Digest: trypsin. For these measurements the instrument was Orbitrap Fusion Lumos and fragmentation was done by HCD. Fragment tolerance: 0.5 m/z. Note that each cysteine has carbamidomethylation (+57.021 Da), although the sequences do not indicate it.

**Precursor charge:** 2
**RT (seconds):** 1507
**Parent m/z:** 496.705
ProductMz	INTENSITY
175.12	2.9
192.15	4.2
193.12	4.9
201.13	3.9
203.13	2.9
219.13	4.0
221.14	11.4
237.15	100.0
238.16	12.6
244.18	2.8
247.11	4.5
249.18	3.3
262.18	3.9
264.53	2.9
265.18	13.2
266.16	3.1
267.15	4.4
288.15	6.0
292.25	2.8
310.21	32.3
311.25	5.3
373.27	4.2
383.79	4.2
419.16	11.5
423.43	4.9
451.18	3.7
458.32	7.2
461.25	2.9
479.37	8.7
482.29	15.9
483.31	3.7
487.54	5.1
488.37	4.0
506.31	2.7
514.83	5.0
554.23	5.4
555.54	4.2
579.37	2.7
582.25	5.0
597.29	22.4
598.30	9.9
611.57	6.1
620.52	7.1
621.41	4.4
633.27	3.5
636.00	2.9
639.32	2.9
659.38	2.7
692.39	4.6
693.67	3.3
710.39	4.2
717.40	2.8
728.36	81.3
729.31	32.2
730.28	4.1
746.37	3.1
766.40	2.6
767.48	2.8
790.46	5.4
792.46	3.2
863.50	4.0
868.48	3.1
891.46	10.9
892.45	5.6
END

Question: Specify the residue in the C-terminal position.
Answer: Residue: lysine (K).

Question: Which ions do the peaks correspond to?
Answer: 310.21 -> y2; 482.29 -> y4; 597.29 -> y5; 728.36 -> y6; 891.46 -> y7; 265.18 -> b2; 292.25 -> y2-H2O; 579.37 -> y5-H2O; 710.39 -> y6-H2O; 247.11 -> b2-H2O; 237.15 -> a2; 598.30 -> y5 isotope; 729.31 -> y6 isotope; 892.45 -> y7 isotope

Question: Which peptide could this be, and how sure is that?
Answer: TYMDGDYK (prob. 0.99)

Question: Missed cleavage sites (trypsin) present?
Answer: None were missed.

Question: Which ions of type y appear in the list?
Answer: y2, y4, y5, y6 and y7.

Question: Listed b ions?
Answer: b2.